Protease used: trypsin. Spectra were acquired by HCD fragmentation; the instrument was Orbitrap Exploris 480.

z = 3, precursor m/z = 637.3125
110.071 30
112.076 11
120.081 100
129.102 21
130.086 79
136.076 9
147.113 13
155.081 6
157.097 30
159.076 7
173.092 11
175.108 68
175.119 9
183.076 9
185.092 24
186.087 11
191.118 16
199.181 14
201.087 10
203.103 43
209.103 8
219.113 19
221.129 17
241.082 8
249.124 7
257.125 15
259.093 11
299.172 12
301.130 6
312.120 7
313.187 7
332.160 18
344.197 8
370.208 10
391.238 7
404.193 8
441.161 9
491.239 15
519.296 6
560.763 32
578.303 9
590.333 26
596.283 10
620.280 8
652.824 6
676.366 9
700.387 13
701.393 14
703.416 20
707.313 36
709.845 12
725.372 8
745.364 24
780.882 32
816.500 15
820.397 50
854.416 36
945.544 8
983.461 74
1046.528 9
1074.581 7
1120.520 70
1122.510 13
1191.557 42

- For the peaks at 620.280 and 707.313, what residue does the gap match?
  A gap of 87.033 fits serine (S), residue mass 87.032.

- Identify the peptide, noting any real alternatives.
  TTFAANLAHYLSEQGMR, 99%

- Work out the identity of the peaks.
  175.119 (y1) | 491.239 (y4) | 620.280 (y5) | 707.313 (y6) | 820.397 (y7) | 983.461 (y8) | 1120.520 (y9) | 560.763 (y9++) | 1191.557 (y10) | 596.283 (y10++) | 652.824 (y11++) | 709.845 (y12++) | 745.364 (y13++) | 780.882 (y14++) | 854.416 (y15++) | 203.103 (b2) | 185.092 (b2-H2O) | 332.160 (b3-H2O) | 175.108 (a2) | 186.087 (int(AN)) | 191.118 (int(FA-CO)) | 209.103 (int(AH)) | 219.113 (int(FA)) | 221.129 (int(TF-CO)) | 249.124 (int(TF)) | 257.125 (int(AAN)) | 299.172 (int(ANL)) | 301.130 (int(HY)) | 370.208 (int(AANL)) | 404.193 (int(FAAN)) | 110.071 (imm(H)) | 120.081 (imm(F)) | 136.076 (imm(Y))
Another precursor seems to contribute: EAEELIAQIMK (2+, m/z 637.84): 147.113 (y1) | 201.087 (b2) | 391.238 (y3) | 519.296 (y4) | 590.333 (y5) | 703.416 (y6) | 816.500 (y7) | 945.544 (y8) | 1074.581 (y9)